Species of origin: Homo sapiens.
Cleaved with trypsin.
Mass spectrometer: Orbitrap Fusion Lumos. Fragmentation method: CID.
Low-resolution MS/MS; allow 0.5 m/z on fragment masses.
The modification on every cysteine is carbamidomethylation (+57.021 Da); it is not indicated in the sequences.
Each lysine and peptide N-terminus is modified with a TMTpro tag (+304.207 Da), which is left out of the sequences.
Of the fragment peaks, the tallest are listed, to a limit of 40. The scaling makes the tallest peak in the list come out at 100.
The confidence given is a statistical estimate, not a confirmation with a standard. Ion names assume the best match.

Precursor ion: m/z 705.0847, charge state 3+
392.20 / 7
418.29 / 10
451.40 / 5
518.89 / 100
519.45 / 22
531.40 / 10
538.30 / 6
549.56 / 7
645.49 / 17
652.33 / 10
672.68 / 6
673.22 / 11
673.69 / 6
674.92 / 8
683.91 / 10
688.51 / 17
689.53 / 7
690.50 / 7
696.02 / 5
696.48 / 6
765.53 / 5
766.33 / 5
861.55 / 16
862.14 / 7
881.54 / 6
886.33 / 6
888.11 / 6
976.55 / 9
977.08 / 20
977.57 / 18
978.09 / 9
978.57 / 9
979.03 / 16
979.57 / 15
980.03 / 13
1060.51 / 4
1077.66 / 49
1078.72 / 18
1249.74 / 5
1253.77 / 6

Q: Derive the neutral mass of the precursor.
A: 2112.232 Da, i.e. (m/z − 1.00728) × 3.

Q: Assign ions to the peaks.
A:
451.40,y1
538.30,y2
652.33,y3
765.53,y4
1077.66,y7
861.55,y10++
392.20,b1
518.89,b4++
674.92,b7++
1060.51,y7-NH3
1078.72,y7 M+1

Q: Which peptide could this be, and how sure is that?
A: SPKDPSQLNSK (0.99)

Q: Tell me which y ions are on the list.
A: y1, y2, y3, y4, y7 and y10.

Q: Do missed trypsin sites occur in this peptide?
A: 1 in total, after K3.

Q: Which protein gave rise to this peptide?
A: THUMP domain-containing protein 1 (THUMPD1, Q9NXG2), residues 270 to 280.